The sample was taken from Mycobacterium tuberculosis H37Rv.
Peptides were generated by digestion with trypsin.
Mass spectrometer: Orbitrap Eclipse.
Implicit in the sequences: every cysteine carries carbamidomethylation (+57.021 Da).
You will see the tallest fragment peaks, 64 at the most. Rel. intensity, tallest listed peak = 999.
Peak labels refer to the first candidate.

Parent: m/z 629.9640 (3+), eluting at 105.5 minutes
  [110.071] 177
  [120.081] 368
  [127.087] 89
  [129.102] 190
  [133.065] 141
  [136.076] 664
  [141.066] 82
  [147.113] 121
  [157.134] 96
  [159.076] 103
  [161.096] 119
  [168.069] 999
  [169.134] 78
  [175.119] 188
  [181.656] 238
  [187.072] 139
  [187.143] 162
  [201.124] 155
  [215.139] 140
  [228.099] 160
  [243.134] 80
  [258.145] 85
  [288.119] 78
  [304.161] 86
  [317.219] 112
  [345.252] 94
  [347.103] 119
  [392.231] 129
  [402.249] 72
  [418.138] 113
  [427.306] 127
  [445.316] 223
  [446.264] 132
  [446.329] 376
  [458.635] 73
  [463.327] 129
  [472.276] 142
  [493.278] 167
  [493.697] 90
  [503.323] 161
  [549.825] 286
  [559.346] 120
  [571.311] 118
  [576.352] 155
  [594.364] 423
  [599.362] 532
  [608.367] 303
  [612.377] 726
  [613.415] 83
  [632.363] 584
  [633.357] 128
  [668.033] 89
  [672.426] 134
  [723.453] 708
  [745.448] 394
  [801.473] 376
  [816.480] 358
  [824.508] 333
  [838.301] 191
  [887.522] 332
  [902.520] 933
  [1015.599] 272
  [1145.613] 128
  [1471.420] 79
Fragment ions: 120.081 [imm F], 129.102 [y(1)-H2O], 136.076 [imm Y], 147.113 [y(1)], 159.076 [a(2)], 187.072 [b(2)], 258.145 [internal SAV], 288.119 [internal ESA], 345.252 [y(3)], 347.103 [internal CAD], 418.138 [b(4)], 503.323 [y(5)], 632.363 [y(6)], 745.448 [y(7)], 816.480 [y(8)], 838.301 [b(8)], 887.522 [y(9)]
Top hit: GEACADSFYAALESAVVK
Confidence: 0.99
Modifications: only the fixed ones | Elemental formula: C82H126N20O29S | Monoisotopic mass: 1886.8720 Da | Matched intensity: 28% | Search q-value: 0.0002 | Taxon: Mycobacterium tuberculosis | Precursor neutral mass: 1886.870 Da | Order not fixed by the main ion series: G1-E2, A3-C4, A5-F8, S14-A15